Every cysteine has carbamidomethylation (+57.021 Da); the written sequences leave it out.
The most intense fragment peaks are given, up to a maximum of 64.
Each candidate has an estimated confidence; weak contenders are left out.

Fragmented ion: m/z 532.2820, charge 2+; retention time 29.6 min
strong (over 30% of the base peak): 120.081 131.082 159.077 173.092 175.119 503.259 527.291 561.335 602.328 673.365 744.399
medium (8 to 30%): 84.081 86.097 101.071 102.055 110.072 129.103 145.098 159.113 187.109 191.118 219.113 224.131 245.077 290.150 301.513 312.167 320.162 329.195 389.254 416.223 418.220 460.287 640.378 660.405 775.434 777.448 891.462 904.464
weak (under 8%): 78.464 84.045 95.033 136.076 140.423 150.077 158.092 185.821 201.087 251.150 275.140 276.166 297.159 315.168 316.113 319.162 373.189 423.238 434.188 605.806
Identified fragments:
y1+	175.119
y3+	329.195
y4+	416.223
y5+	503.259
y6+	602.328
y7+	673.365
y8+	744.399
y9+	891.462
b2+	173.092
b3+	320.162
y1-NH3+	158.092
y3-NH3+	312.167
b4-H2O+	373.189
a2+	145.098
internal-VS-CO	159.113
internal-VS	187.109
internal-AF-CO	191.118
internal-AF	219.113
internal-AFA	290.150
Imm-F	120.081
Interpretation: TAFAAVSSPGR 0.99
Calculated monoisotopic mass: 1062.5458 Da
Bonds covered: 8 of 10
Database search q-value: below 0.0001
Protein's organism: Streptomyces peucetius
Residues whose order the peaks leave open: T1-A2, P9-G10

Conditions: The biological material was derived from Streptomyces peucetius subsp. caesius. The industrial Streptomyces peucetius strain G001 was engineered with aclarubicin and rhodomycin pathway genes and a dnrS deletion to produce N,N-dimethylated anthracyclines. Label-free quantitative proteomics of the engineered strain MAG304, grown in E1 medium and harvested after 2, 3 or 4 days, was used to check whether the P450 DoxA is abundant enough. Digestion enzyme: trypsin. Mass spectrometer: Q Exactive HF. Fragmentation method: HCD.